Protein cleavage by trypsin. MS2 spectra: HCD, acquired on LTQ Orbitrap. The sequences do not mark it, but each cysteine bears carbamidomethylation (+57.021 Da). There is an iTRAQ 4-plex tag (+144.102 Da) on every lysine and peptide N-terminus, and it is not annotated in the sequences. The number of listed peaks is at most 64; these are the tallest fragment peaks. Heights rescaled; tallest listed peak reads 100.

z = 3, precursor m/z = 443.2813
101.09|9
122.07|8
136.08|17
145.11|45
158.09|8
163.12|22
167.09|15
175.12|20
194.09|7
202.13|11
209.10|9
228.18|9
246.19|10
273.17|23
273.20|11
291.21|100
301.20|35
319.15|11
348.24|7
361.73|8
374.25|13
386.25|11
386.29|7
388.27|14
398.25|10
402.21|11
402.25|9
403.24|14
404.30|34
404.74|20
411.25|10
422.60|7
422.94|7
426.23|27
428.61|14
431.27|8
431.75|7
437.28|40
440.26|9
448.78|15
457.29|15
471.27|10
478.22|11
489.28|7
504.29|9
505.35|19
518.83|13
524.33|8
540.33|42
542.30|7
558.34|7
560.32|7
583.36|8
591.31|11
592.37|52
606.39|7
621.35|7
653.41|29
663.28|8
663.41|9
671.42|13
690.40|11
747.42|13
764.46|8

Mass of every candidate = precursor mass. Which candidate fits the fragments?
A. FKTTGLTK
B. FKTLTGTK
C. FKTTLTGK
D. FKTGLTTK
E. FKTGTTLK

Best fit: E
For the b and y ions, the match counts are 5 for A, 4 for B, 5 for C, 6 for D and 8 for E.

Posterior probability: 99%
Annotated peaks: {"y1": 291.21, "y2": 404.30, "y3": 505.35, "y4": 606.39, "y5": 663.41, "y6": 764.46, "y7^2+": 518.83, "b4^2+": 361.73, "y1-H2O": 273.20, "y2-H2O": 386.29, "b5-H2O^2+": 403.24, "precursor-H2O^3+": 437.28, "int. KTG": 431.27, "whole tag": 145.11}